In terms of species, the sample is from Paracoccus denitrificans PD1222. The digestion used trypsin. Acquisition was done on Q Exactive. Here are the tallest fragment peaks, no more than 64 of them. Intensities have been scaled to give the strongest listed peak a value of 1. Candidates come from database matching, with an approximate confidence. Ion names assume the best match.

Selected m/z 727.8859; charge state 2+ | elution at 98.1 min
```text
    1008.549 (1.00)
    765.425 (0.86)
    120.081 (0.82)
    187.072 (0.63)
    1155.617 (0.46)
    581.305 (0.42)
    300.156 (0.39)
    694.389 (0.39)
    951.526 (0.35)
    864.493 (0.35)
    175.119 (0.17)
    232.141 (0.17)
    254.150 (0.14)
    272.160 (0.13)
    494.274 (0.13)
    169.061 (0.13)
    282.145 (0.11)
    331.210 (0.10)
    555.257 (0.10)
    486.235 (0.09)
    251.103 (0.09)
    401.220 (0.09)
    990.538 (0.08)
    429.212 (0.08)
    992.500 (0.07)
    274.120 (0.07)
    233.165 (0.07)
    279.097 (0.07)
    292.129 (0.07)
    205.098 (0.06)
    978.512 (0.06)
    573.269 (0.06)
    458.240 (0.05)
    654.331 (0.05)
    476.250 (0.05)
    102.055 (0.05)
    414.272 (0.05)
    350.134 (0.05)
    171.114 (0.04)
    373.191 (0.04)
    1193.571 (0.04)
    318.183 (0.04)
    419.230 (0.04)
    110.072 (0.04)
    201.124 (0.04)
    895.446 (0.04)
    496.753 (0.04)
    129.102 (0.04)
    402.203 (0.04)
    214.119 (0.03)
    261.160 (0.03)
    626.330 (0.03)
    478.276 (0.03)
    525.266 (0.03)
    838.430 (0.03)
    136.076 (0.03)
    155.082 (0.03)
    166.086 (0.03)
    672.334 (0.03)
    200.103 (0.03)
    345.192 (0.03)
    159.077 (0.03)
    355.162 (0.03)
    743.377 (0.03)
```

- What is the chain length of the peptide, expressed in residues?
  Number of residues: 14.

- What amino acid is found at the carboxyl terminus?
  Arginine, i.e. R.

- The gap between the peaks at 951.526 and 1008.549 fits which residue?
  With a residue mass of 57.021, glycine (G) matches the gap of 57.023.

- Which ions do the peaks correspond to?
  175.119 y_1
232.141 y_2
331.210 y_3
494.274 y_4
581.305 y_5
694.389 y_6
765.425 y_7
864.493 y_8
951.526 y_9
1008.549 y_10
1155.617 y_11
187.072 b_2
300.156 b_3
990.538 y_10-H2O
169.061 b_2-H2O
282.145 b_3-H2O
429.212 b_4-H2O
486.235 b_5-H2O
573.269 b_6-H2O
672.334 b_7-H2O
743.377 b_8-H2O
102.055 a_1
159.077 a_2
272.160 a_3
171.114 int(GL)
201.124 int(LS)
205.098 int(FG)
233.165 int(LF-CO)
251.103 int(SY)
261.160 int(LF)
274.120 int(FGS-H2O)
292.129 int(FGS)
318.183 int(GLF)
120.081 immonium F
136.076 immonium Y

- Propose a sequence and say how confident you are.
  EGLFGSVALSYVGR - 0.99

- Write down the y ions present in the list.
  y1, y2, y3, y4, y5, y6, y7, y8, y9, y10 and y11.

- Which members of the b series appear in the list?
  b2 and b3.

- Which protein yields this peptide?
  DUF481 domain-containing protein (Pden_1551, A1B2A7), residues 70 to 83.

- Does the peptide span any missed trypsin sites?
  No.